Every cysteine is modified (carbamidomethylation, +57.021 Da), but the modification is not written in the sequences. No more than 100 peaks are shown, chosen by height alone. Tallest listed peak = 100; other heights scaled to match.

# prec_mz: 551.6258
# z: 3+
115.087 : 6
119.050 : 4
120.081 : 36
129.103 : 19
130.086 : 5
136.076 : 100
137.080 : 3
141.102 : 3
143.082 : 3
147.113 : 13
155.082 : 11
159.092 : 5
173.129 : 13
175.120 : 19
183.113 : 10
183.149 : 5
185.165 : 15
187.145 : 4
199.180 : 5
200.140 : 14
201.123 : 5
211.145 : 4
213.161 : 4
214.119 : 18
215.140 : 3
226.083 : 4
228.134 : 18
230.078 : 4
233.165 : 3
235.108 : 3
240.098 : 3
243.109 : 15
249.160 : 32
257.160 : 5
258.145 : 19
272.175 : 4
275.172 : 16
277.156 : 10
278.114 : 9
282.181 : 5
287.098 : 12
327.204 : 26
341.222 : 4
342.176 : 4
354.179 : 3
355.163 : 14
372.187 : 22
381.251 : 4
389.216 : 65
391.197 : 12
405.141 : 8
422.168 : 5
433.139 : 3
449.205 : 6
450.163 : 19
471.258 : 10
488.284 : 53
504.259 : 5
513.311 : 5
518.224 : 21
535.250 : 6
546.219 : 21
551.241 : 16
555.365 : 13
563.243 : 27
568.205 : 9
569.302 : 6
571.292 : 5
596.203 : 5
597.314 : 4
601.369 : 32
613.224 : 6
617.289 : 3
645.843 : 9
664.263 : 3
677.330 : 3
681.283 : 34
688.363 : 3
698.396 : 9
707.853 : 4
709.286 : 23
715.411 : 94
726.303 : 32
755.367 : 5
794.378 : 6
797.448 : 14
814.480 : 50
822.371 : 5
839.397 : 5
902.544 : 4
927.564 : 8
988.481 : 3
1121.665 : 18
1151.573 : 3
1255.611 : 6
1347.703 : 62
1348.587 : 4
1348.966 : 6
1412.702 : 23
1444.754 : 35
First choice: LYGDNYLVNLVNQK
Estimated confidence: 0.99
PTMs: none | Calculated monoisotopic mass: 1651.8570 Da | Precursor error: -0.8 ppm | Intensity explained: 59% | Backbone bonds with an ion: 11 of 13 | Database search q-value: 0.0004 | Source protein: SAC domain-containing protein (SMACR_01583, A0A8S9A2D9) | Protein positions: 330-343 | Organism: Sordaria macrospora | Observed mass: 1651.856 Da | Order not shown by the fragments: L1-Y2, G3-D4
Marked peaks:
136.076,imm Y
715.411,y(6)
389.216,y(3)
488.284,y(4)
814.480,y(7)
249.160,a(2)
601.369,y(5)
563.243,b(5)
327.204,int. LVN
709.286,b(6)-17
372.187,y(3)-17
546.219,b(5)-17
450.163,int. YGDN
129.103,y(1)-18
258.145,y(2)-17
214.119,int. VN
228.134,int. NL
275.172,y(2)
243.109,int. NQ
185.165,int. LV-28
200.140,int. NL-28
797.448,y(7)-17
147.113,y(1)
287.098,int. GDN
391.197,int. NYL
277.156,b(2)
471.258,y(4)-17
278.114,int. NY
927.564,y(8)
449.205,b(4)
535.250,a(5)
130.086,y(1)-17
822.371,b(7)-17
257.160,y(2)-18
839.397,b(7)
230.078,int. DN
213.161,int. LV
342.176,int. VNQ
137.080,imm Y M+1

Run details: Sample: Sordaria macrospora. Digested with trypsin. The experiment used Q Exactive HF as its mass spectrometer. Fragment peaks have been charge-reduced to 1+ wherever their charge could be determined.